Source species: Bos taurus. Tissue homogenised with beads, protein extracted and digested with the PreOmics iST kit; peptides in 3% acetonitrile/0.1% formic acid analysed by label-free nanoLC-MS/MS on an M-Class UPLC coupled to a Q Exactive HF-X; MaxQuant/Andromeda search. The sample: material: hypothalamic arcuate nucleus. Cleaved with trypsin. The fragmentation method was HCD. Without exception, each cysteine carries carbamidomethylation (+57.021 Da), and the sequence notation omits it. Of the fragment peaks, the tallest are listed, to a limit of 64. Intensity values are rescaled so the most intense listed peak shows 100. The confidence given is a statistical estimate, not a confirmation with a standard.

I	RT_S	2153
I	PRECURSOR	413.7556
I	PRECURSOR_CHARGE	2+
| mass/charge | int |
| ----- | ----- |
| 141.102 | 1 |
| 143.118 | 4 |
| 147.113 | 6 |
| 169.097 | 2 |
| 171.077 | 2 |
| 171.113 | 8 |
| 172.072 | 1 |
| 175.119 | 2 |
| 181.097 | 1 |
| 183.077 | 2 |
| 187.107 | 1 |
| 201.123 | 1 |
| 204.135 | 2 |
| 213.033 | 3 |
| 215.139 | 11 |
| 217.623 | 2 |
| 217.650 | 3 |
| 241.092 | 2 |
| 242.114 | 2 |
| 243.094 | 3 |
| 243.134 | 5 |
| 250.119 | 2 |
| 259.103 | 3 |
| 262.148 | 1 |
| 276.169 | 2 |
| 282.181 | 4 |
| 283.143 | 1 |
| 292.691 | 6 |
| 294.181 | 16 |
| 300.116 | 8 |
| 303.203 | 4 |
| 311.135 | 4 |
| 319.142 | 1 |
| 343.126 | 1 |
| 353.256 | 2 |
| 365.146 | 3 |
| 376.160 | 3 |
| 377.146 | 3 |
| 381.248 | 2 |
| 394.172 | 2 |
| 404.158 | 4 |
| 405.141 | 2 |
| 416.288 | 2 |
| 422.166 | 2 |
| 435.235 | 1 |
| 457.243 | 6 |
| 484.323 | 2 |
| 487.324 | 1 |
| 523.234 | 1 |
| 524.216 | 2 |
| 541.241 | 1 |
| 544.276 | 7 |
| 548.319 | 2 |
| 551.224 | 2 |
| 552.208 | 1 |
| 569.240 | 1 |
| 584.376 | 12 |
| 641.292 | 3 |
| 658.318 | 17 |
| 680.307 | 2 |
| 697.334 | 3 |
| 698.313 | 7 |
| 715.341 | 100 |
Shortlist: {"IEPAIVGK": "99%"}
Precursor mass error: +0.8 ppm
Protein's organism: Bos taurus
Ion assignments: 147.11 (y1), 187.11 (y2-NH3), 204.14 (y2), 215.14 (a2), 243.13 (b2), 292.69 (y6²⁺), 303.20 (y3), 416.29 (y4), 487.32 (y5), 584.38 (y6)
Likely co-fragmented peptide: IGNSYFK (2+, m/z 414.72): 171.11 (b2), 294.18 (y2), 457.24 (y3), 544.28 (y4), 658.32 (y5), 715.34 (y6)